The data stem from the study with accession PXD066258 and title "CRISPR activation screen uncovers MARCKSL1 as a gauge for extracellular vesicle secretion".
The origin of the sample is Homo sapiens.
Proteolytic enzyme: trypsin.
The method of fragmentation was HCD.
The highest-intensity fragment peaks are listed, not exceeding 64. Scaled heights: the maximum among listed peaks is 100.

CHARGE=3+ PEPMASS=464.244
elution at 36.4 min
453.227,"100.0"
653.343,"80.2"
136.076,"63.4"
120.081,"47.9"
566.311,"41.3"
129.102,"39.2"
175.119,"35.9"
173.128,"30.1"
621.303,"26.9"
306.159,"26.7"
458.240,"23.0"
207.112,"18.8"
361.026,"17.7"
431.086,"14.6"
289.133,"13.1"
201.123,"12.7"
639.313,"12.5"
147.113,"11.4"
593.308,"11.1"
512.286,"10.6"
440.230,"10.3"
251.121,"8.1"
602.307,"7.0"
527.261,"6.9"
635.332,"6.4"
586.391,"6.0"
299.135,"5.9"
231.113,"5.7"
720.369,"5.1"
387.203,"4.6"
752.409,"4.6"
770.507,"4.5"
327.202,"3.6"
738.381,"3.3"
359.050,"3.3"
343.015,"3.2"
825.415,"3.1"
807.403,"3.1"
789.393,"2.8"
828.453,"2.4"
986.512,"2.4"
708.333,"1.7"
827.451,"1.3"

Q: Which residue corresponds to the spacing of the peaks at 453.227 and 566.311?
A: The peaks are 113.084 apart, matching leucine or isoleucine (L/I) with residue mass 113.084.

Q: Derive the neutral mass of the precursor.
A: The neutral mass is 1389.710 Da, from (m/z − 1.00728) × 3.

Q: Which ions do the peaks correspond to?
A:
120.081 → imm. F
136.076 → imm. Y
173.128 → internal SL-CO
175.119 → y1
201.123 → internal SL
289.133 → y2-NH3
306.159 → y2
387.203 → b3-H2O
453.227 → y3
458.240 → y7²⁺
566.311 → y4
621.303 → b5-H2O
635.332 → y5-H2O
639.313 → b5
653.343 → y5
720.369 → b6-H2O
738.381 → b6
752.409 → y6
807.403 → b7-H2O
825.415 → b7
986.512 → y8

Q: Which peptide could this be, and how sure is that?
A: EFKAYVSLFMR (confidence 0.99)

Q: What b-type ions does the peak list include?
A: b5, b6 and b7.